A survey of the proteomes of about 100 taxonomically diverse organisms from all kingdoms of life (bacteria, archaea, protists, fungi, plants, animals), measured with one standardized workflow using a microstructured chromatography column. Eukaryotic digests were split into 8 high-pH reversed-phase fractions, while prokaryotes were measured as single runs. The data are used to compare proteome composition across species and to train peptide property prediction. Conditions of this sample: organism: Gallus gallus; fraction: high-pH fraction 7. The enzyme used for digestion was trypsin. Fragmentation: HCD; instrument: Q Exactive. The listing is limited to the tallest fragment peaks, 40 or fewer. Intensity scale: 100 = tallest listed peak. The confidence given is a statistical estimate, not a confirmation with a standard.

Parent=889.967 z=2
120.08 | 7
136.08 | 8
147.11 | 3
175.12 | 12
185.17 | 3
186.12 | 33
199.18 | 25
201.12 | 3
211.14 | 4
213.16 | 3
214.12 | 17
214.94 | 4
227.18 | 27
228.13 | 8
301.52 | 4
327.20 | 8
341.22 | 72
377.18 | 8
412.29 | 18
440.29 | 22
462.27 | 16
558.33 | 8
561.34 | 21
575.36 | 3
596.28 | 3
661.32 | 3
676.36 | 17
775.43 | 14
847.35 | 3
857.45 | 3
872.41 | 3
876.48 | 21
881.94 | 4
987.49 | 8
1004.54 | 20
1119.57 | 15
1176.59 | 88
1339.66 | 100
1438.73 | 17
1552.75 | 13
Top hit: LLNVYGDQTVDVSTVR (prob. 0.99)
PTMs: none
Elemental formula: C77H127N21O27
Cleavages seen: 12 of 15
Precursor neutral mass: 1777.919 Da
Peak assignments:
120.08 | 7 unassigned
136.08 | 8 immonium Y
147.11 | 3 unassigned
175.12 | 12 y1
185.17 | 3 unassigned
186.12 | 33 NV-CO internal
199.18 | 25 a2
201.12 | 3 TV internal
211.14 | 4 unassigned
213.16 | 3 unassigned
214.12 | 17 NV internal
214.94 | 4 unassigned
227.18 | 27 b2
228.13 | 8 LN internal
301.52 | 4 unassigned
327.20 | 8 LNV internal
341.22 | 72 b3
377.18 | 8 NVY internal
412.29 | 18 a4
440.29 | 22 b4
462.27 | 16 y4
558.33 | 8 unassigned
561.34 | 21 y5
575.36 | 3 unassigned
596.28 | 3 unassigned
661.32 | 3 y12-H2O 2+
676.36 | 17 y6
775.43 | 14 y7
847.35 | 3 unassigned
857.45 | 3 unassigned
872.41 | 3 unassigned
876.48 | 21 y8
881.94 | 4 unassigned
987.49 | 8 b9-NH3
1004.54 | 20 y9
1119.57 | 15 y10
1176.59 | 88 y11
1339.66 | 100 y12
1438.73 | 17 y13
1552.75 | 13 unassigned